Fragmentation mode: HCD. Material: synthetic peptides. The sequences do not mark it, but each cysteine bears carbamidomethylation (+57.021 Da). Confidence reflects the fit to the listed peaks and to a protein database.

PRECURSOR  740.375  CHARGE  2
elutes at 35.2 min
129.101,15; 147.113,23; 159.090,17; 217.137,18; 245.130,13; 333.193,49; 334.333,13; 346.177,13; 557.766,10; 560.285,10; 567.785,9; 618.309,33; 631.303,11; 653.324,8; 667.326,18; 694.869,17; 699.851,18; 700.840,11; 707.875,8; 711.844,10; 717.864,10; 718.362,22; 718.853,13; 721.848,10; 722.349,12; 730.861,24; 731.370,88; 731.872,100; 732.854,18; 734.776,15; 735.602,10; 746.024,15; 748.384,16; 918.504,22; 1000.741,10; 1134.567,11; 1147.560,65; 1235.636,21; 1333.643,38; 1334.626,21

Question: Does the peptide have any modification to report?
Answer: No modification to report.

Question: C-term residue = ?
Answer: Lysine (K).

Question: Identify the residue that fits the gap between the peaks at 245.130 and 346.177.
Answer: The peaks are 101.047 apart, matching threonine (T) with residue mass 101.048.

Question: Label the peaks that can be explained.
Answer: y1-H2O 129.10 | y1 147.11 | Imm-W 159.09 | a2 217.14 | b2 245.13 | y2 333.19 | b3 346.18 | y9(2+) 567.79 | y10(2+) 618.31 | b11(2+) 667.33 | parent-H2O(2+) 731.37 | parent-NH3(2+) 731.87 | y5 748.38 | y7 918.50 | y9 1134.57 | b10 1147.56 | y10 1235.64 | b11 1333.64

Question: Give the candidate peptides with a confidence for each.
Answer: {"MLTSEGLRCVWK": "firm, 99%"}

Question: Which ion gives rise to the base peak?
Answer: The peak at m/z 731.872 is parent-NH3(2+): the whole peptide after loss of ammonia.

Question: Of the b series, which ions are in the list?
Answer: b2, b3, b10 and b11.

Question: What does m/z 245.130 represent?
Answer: m/z 245.130: b2, the first 2 residues (ML), charge 1+.

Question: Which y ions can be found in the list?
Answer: y1, y2, y5, y7, y9 and y10.